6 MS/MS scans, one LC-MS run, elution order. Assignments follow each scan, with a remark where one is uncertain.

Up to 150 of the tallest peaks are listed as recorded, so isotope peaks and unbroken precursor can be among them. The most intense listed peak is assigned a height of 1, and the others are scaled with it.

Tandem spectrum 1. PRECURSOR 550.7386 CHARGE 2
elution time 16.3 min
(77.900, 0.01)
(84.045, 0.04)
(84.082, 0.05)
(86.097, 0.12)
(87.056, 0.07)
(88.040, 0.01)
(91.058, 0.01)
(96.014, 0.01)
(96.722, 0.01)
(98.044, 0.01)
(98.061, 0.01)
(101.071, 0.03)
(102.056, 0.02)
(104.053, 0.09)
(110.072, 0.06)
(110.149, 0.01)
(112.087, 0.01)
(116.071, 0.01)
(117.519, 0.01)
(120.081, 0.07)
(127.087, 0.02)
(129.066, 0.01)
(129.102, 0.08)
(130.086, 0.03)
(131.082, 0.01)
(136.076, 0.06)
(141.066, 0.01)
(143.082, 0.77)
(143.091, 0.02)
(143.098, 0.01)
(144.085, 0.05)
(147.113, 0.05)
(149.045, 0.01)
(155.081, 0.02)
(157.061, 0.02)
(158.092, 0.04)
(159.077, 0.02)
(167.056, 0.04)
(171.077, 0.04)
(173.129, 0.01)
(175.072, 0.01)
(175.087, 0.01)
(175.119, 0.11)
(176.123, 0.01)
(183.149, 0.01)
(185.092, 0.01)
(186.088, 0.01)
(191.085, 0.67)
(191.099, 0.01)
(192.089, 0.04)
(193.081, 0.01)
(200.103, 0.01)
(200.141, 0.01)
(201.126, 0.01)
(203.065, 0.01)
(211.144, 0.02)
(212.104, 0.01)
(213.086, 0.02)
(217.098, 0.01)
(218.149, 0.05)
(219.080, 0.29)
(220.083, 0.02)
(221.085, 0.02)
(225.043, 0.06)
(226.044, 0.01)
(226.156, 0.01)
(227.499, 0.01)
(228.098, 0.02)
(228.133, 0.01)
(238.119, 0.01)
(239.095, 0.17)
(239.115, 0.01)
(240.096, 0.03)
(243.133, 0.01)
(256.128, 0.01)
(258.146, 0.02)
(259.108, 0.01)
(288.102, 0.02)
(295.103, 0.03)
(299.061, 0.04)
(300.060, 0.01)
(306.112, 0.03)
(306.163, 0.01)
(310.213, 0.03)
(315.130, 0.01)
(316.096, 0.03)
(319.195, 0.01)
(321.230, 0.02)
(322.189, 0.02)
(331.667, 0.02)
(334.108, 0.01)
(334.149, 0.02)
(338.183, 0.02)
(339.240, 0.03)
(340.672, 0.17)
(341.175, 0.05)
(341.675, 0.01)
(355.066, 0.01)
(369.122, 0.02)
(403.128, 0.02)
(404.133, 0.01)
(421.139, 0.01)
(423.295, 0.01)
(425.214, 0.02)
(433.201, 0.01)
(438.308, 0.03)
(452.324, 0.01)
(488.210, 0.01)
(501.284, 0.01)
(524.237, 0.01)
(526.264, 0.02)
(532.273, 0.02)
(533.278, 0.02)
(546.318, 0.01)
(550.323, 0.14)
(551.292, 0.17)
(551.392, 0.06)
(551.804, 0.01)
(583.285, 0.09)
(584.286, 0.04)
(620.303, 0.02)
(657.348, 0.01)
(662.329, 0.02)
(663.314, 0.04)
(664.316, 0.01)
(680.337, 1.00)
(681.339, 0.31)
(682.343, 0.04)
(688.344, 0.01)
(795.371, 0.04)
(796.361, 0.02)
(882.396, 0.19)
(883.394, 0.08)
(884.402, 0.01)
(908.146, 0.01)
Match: SMSDPGTSYR (very high)
Elemental formula: C44H69N13O18S | Theoretical neutral mass: 1099.4604 Da | Precursor error: +2.0 ppm | Bond coverage: 8 of 9 | Neutral mass: 1099.463 Da
Labelled peaks: 88.040 is immonium D; 104.053 is immonium M; 112.087 is immonium R-NH3; 127.087 is PG-CO internal; 131.082 is GT-CO internal; 136.076 is immonium Y; 141.066 is GT-H2O internal; 155.081 is PG internal; 158.092 is y1-NH3+; 159.077 is GT internal; 175.072 is SD-CO internal; 175.119 is y1+; 176.123 is y1+ isotope; 185.092 is DP-CO internal; 191.085 is a2+; 192.089 is a2+ isotope; 203.065 is SD internal; 213.086 is DP internal; 219.080 is b2+; 220.083 is b2+ isotope; 238.119 is PGT-H2O internal; 256.128 is PGT internal; 288.102 is b3-H2O+; 306.112 is b3+; 316.096 is MSD-H2O internal; 331.667 is y6-H2O++; 334.108 is MSD internal; 338.183 is y2+; 340.672 is y6++; 341.175 is y6++ isotope; 341.675 is y6++ 2nd isotope; 403.128 is b4-H2O+; 404.133 is b4-H2O+ isotope; 421.139 is b4+; 425.214 is y3+; 526.264 is y4+; 583.285 is y5+; 584.286 is y5+ isotope; 662.329 is y6-H2O+; 663.314 is y6-NH3+; 664.316 is y6-NH3+ isotope; 680.337 is y6+; 681.339 is y6+ isotope; 682.343 is y6+ 2nd isotope; 795.371 is y7+; 882.396 is y8+; 883.394 is y8+ isotope; 884.402 is y8+ 2nd isotope

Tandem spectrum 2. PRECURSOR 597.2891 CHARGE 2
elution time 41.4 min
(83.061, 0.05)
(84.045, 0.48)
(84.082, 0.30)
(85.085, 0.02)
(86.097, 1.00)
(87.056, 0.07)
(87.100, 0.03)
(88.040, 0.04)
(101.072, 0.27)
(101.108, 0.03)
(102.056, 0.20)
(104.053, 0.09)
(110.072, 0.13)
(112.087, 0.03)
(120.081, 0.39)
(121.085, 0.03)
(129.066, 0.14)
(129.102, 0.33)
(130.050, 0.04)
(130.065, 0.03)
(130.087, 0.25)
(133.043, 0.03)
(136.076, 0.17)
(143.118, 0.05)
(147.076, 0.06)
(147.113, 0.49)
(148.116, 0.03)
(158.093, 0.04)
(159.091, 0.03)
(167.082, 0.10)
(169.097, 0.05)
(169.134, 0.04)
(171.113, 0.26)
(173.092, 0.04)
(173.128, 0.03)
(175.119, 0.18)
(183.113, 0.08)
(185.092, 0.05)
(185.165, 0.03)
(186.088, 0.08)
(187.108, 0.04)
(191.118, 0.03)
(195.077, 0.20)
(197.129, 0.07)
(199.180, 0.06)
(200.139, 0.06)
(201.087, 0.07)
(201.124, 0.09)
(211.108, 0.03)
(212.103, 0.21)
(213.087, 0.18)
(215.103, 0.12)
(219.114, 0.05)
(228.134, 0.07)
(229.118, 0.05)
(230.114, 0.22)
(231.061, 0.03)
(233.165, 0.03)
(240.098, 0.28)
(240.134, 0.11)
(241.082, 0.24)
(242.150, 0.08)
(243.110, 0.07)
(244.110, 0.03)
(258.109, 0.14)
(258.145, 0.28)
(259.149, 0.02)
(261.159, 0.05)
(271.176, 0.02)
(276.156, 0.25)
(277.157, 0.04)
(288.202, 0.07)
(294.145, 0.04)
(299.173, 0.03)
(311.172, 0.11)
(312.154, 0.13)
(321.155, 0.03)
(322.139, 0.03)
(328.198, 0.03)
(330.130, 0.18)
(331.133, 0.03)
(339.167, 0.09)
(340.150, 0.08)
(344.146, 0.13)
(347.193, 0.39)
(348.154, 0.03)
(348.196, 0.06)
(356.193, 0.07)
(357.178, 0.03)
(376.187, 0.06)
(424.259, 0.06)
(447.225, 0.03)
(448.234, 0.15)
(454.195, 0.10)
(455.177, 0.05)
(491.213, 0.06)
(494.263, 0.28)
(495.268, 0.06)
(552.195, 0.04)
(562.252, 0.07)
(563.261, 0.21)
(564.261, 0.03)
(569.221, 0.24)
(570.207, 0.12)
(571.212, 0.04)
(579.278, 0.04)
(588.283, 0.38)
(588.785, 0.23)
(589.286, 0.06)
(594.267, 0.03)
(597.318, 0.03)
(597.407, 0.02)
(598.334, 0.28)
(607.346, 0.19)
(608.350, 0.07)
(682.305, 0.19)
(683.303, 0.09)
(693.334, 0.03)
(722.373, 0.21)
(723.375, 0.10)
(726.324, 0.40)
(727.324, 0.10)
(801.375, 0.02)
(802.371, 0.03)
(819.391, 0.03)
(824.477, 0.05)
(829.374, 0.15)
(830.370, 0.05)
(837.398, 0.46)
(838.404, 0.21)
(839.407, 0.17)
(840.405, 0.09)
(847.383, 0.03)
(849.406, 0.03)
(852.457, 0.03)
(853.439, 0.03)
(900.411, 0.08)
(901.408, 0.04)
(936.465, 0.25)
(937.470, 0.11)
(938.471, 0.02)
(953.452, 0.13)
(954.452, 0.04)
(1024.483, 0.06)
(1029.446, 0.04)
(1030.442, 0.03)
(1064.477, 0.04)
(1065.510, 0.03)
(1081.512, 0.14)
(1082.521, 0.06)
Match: QEVDDLFAEK (very high)
Elemental formula: C52H80N12O20 | Theoretical neutral mass: 1192.5612 Da | Precursor error: +2.1 ppm | Bond coverage: 9 of 9 | Neutral mass: 1192.564 Da
Labelled peaks: 84.045 is immonium E-H2O; 84.082 is immonium K-NH3; 85.085 is immonium K-NH3 isotope; 86.097 is immonium L/I; 87.100 is immonium L/I isotope; 88.040 is immonium D; 101.072 is a1+; 101.108 is immonium K; 102.056 is immonium E; 120.081 is immonium F; 121.085 is immonium F isotope; 129.102 is y1-H2O+; 130.087 is y1-NH3+; 147.113 is y1+; 148.116 is y1+ isotope; 173.092 is AE-CO internal; 187.108 is VD-CO internal; 191.118 is FA-CO internal; 201.087 is AE internal; 201.124 is EV-CO internal; 211.108 is EV-H2O internal; 215.103 is VD internal; 219.114 is FA internal; 229.118 is EV internal; 230.114 is a2+; 231.061 is DD internal; 233.165 is LF-CO internal; 240.098 is b2-H2O+; 241.082 is b2-NH3+; 258.109 is b2+; 258.145 is y2-H2O+; 259.149 is y2-H2O+ isotope; 261.159 is LF internal; 276.156 is y2+; 277.157 is y2+ isotope; 330.130 is VDD internal; 331.133 is VDD internal isotope; 339.167 is b3-H2O+; 340.150 is b3-NH3+; 344.146 is EVD internal; 347.193 is y3+; 348.154 is FAE internal; 348.196 is y3+ isotope; 357.178 is b3+; 376.187 is DLF internal; 447.225 is DLFA internal; 454.195 is b4-H2O+; 455.177 is b4-NH3+; 491.213 is DDLF internal; 494.263 is y4+; 495.268 is y4+ isotope; 569.221 is b5-H2O+; 570.207 is b5-NH3+; 571.212 is b5-NH3+ isotope; 588.283 is precursor-H2O++; 588.785 is precursor-H2O++ isotope; 589.286 is precursor-H2O++ 2nd isotope; 607.346 is y5+; 608.350 is y5+ isotope; 682.305 is b6-H2O+; 683.303 is b6-H2O+ isotope; 722.373 is y6+; 723.375 is y6+ isotope; 819.391 is y7-H2O+; 829.374 is b7-H2O+; 830.370 is b7-H2O+ isotope; 837.398 is y7+; 838.404 is y7+ isotope; 839.407 is y7+ 2nd isotope; 840.405 is y7+ 3rd isotope; 847.383 is b7+; 900.411 is b8-H2O+; 901.408 is b8-H2O+ isotope; 936.465 is y8+; 937.470 is y8+ isotope; 938.471 is y8+ 2nd isotope; 1029.446 is b9-H2O+; 1030.442 is b9-H2O+ isotope; 1065.510 is y9+

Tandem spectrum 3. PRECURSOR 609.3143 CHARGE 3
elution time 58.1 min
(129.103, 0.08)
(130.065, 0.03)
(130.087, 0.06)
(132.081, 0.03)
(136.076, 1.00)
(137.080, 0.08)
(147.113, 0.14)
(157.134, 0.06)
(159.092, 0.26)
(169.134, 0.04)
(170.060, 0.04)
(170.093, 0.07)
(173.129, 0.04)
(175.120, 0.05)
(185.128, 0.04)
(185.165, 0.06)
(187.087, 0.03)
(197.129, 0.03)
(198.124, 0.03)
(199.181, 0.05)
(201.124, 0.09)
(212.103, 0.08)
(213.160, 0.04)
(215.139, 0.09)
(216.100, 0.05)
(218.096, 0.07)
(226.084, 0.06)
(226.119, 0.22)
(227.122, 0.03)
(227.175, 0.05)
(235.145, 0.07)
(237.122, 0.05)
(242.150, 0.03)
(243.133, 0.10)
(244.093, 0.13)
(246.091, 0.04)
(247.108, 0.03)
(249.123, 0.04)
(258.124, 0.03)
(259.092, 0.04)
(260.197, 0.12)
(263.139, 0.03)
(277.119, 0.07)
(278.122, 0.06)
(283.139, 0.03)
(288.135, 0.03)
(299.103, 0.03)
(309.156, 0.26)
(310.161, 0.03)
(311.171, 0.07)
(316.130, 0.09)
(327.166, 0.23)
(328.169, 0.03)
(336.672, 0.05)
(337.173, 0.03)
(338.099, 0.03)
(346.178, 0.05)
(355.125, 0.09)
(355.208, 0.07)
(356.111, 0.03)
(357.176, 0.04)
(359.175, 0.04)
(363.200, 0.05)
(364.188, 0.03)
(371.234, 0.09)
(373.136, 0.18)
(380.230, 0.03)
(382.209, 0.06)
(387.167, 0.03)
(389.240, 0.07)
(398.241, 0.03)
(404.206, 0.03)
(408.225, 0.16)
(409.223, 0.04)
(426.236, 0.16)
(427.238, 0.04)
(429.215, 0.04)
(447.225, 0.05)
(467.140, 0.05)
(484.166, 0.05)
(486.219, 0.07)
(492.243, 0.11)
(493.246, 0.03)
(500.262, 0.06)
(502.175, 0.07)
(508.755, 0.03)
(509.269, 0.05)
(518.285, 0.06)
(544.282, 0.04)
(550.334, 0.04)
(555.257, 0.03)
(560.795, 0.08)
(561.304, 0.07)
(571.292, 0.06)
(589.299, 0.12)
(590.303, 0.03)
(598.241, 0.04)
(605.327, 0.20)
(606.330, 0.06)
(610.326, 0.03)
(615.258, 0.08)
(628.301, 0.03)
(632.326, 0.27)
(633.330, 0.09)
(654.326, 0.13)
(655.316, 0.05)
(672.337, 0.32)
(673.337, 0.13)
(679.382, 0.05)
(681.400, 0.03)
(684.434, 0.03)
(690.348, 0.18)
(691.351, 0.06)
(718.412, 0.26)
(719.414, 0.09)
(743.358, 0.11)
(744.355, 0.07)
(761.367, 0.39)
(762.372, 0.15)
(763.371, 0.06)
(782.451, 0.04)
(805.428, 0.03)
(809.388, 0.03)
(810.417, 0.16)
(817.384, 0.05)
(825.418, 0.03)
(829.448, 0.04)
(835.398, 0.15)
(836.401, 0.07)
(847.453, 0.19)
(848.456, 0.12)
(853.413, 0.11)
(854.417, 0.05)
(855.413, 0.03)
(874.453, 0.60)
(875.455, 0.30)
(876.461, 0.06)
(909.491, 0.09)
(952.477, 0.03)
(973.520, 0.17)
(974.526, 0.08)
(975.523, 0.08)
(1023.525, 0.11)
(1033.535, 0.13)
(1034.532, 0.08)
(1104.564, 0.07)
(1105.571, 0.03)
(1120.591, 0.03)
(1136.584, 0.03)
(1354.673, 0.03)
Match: PQTVYTYVLENEELK (very high)
Elemental formula: C83H128N18O28 | Theoretical neutral mass: 1824.9145 Da | Precursor error: +3.6 ppm | Bond coverage: 13 of 14 | Neutral mass: 1824.921 Da
Labelled peaks: 129.103 is y1-H2O+; 130.087 is y1-NH3+; 136.076 is immonium Y; 137.080 is immonium Y isotope; 147.113 is y1+; 173.129 is TV-CO internal; 185.165 is VL-CO internal; 198.124 is a2+; 201.124 is TV internal; 213.160 is VL internal; 215.139 is LE-CO internal; 216.100 is EN-CO internal; 226.084 is EN-H2O internal; 226.119 is b2+; 227.122 is b2+ isotope; 235.145 is VY-CO internal; 243.133 is LE internal; 244.093 is EN internal; 259.092 is EE internal; 260.197 is y2+; 263.139 is VY internal; 309.156 is b3-H2O+; 310.161 is b3-H2O+ isotope; 327.166 is b3+; 328.169 is b3+ isotope; 346.178 is TVY-H2O internal; 355.125 is ENE-H2O internal; 357.176 is LEN internal; 364.188 is TVY internal; 371.234 is y3-H2O+; 373.136 is ENE internal; 389.240 is y3+; 398.241 is a4+; 408.225 is b4-H2O+; 426.236 is b4+; 427.238 is b4+ isotope; 429.215 is y7-NH3++; 486.219 is LENE internal; 492.243 is QTVY internal; 493.246 is QTVY internal isotope; 502.175 is ENEE internal; 518.285 is y4+; 561.304 is a5+; 571.292 is b5-H2O+; 589.299 is b5+; 590.303 is b5+ isotope; 632.326 is y5+; 633.330 is y5+ isotope; 672.337 is b6-H2O+; 673.337 is b6-H2O+ isotope; 690.348 is b6+; 691.351 is b6+ isotope; 743.358 is y6-H2O+; 744.355 is y6-H2O+ isotope; 761.367 is y6+; 762.372 is y6+ isotope; 763.371 is y6+ 2nd isotope; 825.418 is a7+; 835.398 is b7-H2O+; 836.401 is b7-H2O+ isotope; 853.413 is b7+; 854.417 is b7+ isotope; 855.413 is b7+ 2nd isotope; 874.453 is y7+; 875.455 is y7+ isotope; 876.461 is y7+ 2nd isotope; 952.477 is b8+; 973.520 is y8+; 974.526 is y8+ isotope; 975.523 is y8+ 2nd isotope; 1136.584 is y9+

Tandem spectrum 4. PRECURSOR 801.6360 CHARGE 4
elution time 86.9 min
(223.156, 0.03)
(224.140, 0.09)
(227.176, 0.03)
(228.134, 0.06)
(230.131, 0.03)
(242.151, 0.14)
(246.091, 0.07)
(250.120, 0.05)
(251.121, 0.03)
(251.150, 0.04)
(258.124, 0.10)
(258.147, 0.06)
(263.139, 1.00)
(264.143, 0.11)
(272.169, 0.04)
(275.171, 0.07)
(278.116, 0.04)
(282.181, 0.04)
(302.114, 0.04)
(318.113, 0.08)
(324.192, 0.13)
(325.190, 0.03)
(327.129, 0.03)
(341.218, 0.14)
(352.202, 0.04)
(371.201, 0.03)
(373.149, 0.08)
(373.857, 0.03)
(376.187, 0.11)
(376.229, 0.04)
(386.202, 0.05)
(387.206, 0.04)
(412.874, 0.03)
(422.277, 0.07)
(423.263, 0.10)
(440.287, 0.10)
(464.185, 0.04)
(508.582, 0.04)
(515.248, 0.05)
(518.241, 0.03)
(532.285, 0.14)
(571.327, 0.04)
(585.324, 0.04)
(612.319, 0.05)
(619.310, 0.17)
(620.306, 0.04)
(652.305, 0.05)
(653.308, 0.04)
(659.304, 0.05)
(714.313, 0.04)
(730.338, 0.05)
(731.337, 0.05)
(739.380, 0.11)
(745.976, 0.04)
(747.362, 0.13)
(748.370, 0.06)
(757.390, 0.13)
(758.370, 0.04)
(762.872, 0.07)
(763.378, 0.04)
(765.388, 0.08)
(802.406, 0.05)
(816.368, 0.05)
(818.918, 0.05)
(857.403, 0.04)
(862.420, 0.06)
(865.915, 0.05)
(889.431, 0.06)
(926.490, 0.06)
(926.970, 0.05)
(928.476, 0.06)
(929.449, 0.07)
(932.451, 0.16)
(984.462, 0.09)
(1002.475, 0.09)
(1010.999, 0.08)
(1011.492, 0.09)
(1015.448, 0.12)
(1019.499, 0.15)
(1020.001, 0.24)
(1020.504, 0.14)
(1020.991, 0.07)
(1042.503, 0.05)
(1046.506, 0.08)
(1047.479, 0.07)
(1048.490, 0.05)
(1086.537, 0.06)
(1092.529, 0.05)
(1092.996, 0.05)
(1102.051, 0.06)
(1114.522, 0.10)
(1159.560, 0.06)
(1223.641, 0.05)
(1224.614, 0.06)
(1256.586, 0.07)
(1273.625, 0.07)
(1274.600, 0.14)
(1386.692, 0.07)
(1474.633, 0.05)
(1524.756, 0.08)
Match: QLVVMGEMNYGENTIHININ(+0.98)GQQSQEQK (moderate); QLVVMGEMNYGENTIHIN(+0.98)INGQQSQEQK (very low)
Neutral mass: 3202.515 Da
Labelled peaks, assuming the first: 223.156 is IH-CO internal; 224.140 is b2-H2O+; 228.134 is IN internal; 242.151 is b2+; 246.091 is MN internal; 250.120 is NY-CO internal; 251.150 is IH internal; 258.124 is y4-NH3++; 258.147 is y2-NH3+; 275.171 is y2+; 278.116 is NY internal; 318.113 is MGE internal; 324.192 is b3-NH3+; 341.218 is b3+; 386.202 is y3-H2O+; 387.206 is VVMG internal; 422.277 is b4-H2O+; 423.263 is b4-NH3+; 440.287 is b4+; 515.248 is y4-NH3+; 571.327 is b5+; 619.310 is y5+; 730.338 is y6-NH3+; 739.380 is b7-H2O+; 747.362 is y6+; 748.370 is y6+ isotope; 757.390 is b7+; 762.872 is y13++; 763.378 is y13++ isotope; 816.368 is y21+++; 857.403 is y7-H2O+; 926.970 is y16++; 932.451 is y8+; 984.462 is b9-H2O+; 1002.475 is b9+; 1010.999 is y18-H2O++; 1011.492 is y18-H2O++ isotope; 1020.001 is y18++; 1020.504 is y18++ isotope; 1047.479 is y9+; 1048.490 is y9+ isotope; 1092.529 is y19-H2O++; 1092.996 is y19-NH3++; 1256.586 is y11-H2O+; 1274.600 is y11+; 1524.756 is y13+

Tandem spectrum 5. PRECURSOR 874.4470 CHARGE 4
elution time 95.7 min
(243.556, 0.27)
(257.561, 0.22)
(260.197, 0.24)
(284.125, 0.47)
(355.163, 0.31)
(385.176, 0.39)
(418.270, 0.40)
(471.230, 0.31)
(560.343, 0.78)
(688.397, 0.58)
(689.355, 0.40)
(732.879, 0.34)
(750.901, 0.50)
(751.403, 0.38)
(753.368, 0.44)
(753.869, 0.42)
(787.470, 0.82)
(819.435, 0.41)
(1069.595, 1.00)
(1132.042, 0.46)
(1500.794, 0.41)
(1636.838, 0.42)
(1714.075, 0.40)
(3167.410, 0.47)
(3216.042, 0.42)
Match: STPEQGFNVTLEYNLADLPADTTDLVQAASALK as its M+2 isotope (low)
Neutral mass: 3493.759 Da (M+2 peak)
Labelled peaks: 260.197 is y2+; 284.125 is PAD internal; 355.163 is PEQ internal; 418.270 is y4+; 560.343 is y6+; 688.397 is y7+; 750.901 is y15++; 751.403 is y15++ isotope; 787.470 is y8+; 1500.794 is y15+

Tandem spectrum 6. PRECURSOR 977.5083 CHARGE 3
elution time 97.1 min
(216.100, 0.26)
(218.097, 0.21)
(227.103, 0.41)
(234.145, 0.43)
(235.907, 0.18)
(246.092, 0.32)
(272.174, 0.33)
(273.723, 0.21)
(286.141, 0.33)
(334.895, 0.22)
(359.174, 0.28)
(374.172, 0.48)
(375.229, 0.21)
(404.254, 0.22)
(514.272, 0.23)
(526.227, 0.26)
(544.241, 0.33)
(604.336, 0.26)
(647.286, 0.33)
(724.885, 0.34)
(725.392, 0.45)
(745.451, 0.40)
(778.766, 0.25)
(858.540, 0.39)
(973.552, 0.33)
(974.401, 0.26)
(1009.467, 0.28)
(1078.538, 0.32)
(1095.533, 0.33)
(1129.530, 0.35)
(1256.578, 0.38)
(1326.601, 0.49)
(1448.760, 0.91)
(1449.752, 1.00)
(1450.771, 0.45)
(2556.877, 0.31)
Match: GDIFQLPEFSTFVPNTYDIGTIVLDK as its M+1 isotope (low)
Neutral mass: 2929.503 Da (M+1 peak)
Labelled peaks: 286.141 is b3+; 374.172 is PEF internal; 375.229 is y3+; 544.241 is b5-NH3+; 724.885 is y13++; 725.392 is y13++ isotope; 745.451 is y7+; 858.540 is y8+; 973.552 is y9+; 1448.760 is y13+; 1449.752 is y13+ isotope

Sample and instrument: Proteolysis: trypsin. Which fragmentation method? HCD.